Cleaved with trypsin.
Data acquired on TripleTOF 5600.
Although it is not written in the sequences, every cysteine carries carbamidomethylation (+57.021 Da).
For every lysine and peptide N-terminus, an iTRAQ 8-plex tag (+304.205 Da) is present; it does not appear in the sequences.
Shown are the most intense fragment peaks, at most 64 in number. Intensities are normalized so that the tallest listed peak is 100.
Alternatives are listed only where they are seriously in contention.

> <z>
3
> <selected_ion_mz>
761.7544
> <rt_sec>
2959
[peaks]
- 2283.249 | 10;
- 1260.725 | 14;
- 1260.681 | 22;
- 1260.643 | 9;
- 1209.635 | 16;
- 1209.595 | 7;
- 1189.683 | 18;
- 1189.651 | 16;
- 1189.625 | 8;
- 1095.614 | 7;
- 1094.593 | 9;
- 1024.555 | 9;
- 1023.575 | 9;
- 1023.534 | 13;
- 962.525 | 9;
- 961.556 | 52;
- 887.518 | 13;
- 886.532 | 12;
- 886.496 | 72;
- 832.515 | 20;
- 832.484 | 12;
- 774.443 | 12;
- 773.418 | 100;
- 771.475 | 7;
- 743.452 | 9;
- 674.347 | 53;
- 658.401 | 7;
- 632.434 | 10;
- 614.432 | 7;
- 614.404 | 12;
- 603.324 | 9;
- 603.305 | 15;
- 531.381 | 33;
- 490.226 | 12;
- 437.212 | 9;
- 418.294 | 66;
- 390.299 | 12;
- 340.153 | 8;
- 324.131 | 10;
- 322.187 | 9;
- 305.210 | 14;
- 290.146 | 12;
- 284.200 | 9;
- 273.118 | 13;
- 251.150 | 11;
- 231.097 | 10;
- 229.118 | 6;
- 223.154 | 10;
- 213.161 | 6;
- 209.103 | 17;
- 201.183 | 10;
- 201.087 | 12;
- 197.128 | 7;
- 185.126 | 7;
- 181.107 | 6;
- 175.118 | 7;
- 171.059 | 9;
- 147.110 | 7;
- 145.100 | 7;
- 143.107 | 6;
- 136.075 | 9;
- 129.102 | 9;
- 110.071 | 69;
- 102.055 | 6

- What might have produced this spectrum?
  1) ILTEAEIDAHLVALAERD (confidence 0.99)

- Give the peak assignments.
  102.055 (imm(E)) | 110.071 (imm(H)) | 201.087 (int EA) | 209.103 (int AH) | 213.161 (int LV) | 223.154 (int HL-CO) | 229.118 (int ID) | 231.097 (int TE) | 251.150 (int HL) | 273.118 (y2-NH3) | 290.146 (y2) | 322.187 (int AHL) | 324.131 (int DAH) | 390.299 (a1) | 418.294 (b1) | 437.212 (int IDAH) | 490.226 (y4) | 531.381 (b2) | 603.305 (y5) | 632.434 (b3) | 674.347 (y6) | 743.452 (b4-H2O) | 773.418 (y7) | 832.515 (b5) | 886.496 (y8) | 961.556 (b6) | 1023.575 (y9) | 1094.593 (y10) | 1189.651 (b8) | 1209.635 (y11) | 1260.681 (b9) | 2283.249 (precursor)

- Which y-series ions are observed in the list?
  y2, y4, y5, y6, y7, y8, y9, y10 and y11.

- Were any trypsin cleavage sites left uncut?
  1, C-terminal to R17.